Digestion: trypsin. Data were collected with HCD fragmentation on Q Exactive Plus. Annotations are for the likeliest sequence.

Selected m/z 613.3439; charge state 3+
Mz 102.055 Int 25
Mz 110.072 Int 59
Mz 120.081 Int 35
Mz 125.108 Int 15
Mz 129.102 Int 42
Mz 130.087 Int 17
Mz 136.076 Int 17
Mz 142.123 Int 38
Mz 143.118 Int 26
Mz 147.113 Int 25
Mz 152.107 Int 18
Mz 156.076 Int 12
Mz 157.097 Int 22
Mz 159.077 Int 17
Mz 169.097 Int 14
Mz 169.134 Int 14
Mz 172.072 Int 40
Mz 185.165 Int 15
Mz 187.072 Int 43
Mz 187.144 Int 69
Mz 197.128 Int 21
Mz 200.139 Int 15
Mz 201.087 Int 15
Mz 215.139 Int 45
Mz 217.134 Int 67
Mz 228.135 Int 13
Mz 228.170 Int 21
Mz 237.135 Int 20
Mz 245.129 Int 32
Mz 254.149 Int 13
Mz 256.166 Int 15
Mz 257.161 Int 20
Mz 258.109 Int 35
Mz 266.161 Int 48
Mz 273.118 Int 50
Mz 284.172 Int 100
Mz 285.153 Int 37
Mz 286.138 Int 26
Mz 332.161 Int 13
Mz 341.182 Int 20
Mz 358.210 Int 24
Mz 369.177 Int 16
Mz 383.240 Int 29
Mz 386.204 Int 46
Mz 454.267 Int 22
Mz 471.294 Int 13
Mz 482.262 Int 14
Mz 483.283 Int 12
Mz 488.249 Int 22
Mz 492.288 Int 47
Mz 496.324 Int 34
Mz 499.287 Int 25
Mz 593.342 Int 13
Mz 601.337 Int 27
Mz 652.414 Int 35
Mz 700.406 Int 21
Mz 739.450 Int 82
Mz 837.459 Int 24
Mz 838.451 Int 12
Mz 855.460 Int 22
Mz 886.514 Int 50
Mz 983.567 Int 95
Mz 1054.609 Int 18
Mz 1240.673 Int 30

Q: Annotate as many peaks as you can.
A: 147.113 -> y1 +K | 284.172 -> y2 +H | 383.240 -> y3 +V | 496.324 -> y4 +L | 652.414 -> y6 +GV | 739.450 -> y7 +S | 886.514 -> y8 +F | 983.567 -> y9 +P | 492.288 -> y9^2 | 1054.609 -> y10 +A | 1240.673 -> y12 +GE | 215.139 -> b2 +LT | 386.204 -> b4 +GN | 499.287 -> b5 +I | 855.460 -> b9 | 129.102 -> y1-H2O | 130.087 -> y1-NH3 | 266.161 -> y2-H2O | 483.283 -> y9-H2O^2 | 197.128 -> b2-H2O | 254.149 -> b3-H2O | 369.177 -> b4-NH3 | 482.262 -> b5-NH3 | 187.144 -> a2 | 358.210 -> a4 | 471.294 -> a5 | 157.097 -> VG internal | 159.077 -> TG internal | 169.097 -> AP internal | 172.072 -> GN internal | 187.072 -> GE internal | 200.139 -> NI-CO internal | 201.087 -> EA internal | 217.134 -> PF-CO internal | 228.135 -> NI internal | 237.135 -> VH internal | 245.129 -> PF internal | 258.109 -> GEA internal | 273.118 -> TGN internal | 286.138 -> VGE internal | 332.161 -> PFS internal | 488.249 -> PFSGV internal | 601.337 -> PFSGVL internal | 102.055 -> imm(E) | 110.072 -> imm(H) | 120.081 -> imm(F)

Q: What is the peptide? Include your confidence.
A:
  LTGNIVGEAPFSGVLVHK: confident, 99%

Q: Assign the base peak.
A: mz=284.172; ion=y2; description=the last 2 residues (HK), charge 1+

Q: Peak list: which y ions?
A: y1, y2, y3, y4, y6, y7, y8, y9, y10 and y12.

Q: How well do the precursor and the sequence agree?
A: The m/z calculates to 613.3439, so the error is 0.0 ppm.

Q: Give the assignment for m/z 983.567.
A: m/z 983.567 represents y9, namely the last 9 residues (PFSGVLVHK), charge 1+.